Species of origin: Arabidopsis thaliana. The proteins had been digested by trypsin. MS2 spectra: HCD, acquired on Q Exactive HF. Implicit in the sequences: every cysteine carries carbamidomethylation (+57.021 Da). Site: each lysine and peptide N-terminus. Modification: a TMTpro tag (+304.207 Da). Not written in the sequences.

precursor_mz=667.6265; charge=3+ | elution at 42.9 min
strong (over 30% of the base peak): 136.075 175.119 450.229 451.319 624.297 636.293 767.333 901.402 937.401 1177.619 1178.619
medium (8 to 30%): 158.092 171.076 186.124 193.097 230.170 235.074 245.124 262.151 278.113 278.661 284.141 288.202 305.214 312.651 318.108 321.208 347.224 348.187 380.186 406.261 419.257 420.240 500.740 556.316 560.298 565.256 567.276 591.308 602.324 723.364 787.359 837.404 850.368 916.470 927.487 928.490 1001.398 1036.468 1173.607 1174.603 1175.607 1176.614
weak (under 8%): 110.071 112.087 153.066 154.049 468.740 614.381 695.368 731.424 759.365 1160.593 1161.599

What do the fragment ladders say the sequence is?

Since the precursor at m/z 667.6265 has charge 3+, its neutral mass is 1999.858 Da.

y ions in order from the C-terminus, measured from water plus a proton (19.018):
y1 175.119: +156.101 = R
y2 262.151: +87.032 = S
y4 450.229: +188.078 = possibly G + M, or S + T
y5 565.256: +115.027 = D
y6 636.293: +71.037 = A
y7 767.333: +131.040 = M
y9 1001.398: +234.065 = possibly M(+15.99) + S
Difference between MH+ and the last y ion: 999.47 = an unread stretch

For the b series, read from the N-terminus and start from a proton (1.007):
b1 420.240: +419.233 = D with the terminal +304.21
b2 567.276: +147.036 = M(+15.99)
b3 624.297: +57.021 = G
b4 787.359: +163.062 = Y
b5 901.402: +114.043 = N

Between the cleavages of b 901.402 and y 1001.398, by the precursor mass: 99.07 = V

So far the sequence reads DM(ox)GYNV[234.065 Da]MAD[188.078 Da]SR, with masses in place of the unread parts.

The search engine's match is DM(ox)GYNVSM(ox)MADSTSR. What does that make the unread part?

The gap of 234.065 is SM(ox), calculated 234.067.
The gap of 188.078 is ST, calculated 188.080.
Whole peptide: calculated 1999.861 Da, measured 1999.858.

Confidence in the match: very high
What each peak is: 112.087 = Imm-R-NH3 | 136.075 = Imm-Y | 158.092 = y(1)-NH3+ | 175.119 = y(1)+ | 235.074 = internal SM(ox) | 245.124 = y(2)-NH3+ | 262.151 = y(2)+ | 278.113 = internal YN | 305.214 = intact tag | 318.108 = internal MAD | 420.240 = b(1)+ | 450.229 = y(4)+ | 560.298 = b(3)-CH4SO+ | 565.256 = y(5)+ | 567.276 = b(2)+ | 624.297 = b(3)+ | 636.293 = y(6)+ | 723.364 = b(4)-CH4SO+ | 759.365 = a(4)+ | 767.333 = y(7)+ | 787.359 = b(4)+ | 837.404 = b(5)-CH4SO+ | 850.368 = y(8)-CH4SO+ | 901.402 = b(5)+ | 937.401 = y(9)-CH4SO+ | 1001.398 = y(9)+ | 1036.468 = y(10)-CH4SO+